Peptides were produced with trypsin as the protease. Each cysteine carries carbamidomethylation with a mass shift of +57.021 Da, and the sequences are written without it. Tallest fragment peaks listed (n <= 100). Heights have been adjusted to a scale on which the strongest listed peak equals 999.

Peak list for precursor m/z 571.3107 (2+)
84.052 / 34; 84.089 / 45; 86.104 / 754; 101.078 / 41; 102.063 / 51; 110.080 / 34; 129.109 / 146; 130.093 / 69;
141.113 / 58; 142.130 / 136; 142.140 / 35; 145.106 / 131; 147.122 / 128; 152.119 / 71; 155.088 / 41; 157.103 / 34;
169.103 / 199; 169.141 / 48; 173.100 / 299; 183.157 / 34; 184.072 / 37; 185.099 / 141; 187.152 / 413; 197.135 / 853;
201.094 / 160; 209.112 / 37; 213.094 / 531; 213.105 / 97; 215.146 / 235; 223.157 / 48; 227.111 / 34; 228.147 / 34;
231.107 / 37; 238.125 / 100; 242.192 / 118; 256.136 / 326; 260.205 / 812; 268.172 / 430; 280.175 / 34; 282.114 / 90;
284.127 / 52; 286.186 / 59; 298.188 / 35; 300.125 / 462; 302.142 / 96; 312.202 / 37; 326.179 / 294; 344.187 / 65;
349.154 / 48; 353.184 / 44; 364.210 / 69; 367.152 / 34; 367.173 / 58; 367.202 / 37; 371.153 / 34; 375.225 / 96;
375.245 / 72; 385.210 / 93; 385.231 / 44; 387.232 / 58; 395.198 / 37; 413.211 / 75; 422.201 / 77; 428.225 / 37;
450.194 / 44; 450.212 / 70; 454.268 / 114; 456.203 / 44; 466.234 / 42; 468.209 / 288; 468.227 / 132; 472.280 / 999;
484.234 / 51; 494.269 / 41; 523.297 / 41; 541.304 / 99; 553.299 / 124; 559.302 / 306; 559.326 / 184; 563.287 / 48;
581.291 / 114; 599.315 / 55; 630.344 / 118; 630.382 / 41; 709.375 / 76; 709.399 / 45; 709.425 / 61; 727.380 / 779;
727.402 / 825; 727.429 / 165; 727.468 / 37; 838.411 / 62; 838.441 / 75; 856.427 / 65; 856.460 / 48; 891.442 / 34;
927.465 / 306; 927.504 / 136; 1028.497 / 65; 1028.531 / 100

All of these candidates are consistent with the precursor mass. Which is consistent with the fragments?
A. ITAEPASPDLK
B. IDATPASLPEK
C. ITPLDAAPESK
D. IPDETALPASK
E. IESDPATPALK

ITAEPASPDLK, choice A.

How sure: very strong
Interpreted peaks:
m/z 375.225: y3 +DLK
m/z 472.280: y4 +P
m/z 559.302: y5 +S
m/z 630.344: y6 +A
m/z 727.402: y7 +P
m/z 364.210: y7++
m/z 856.427: y8 +E
m/z 927.465: y9 +A
m/z 1028.531: y10 +T
m/z 454.268: y4-H2O
m/z 541.304: y5-H2O
m/z 709.399: y7-H2O
m/z 838.441: y8-H2O
m/z 494.269: b5-H2O
m/z 353.184: int(PASP)
m/z 468.209: int(PASPD)
m/z 581.291: int(PASPDL)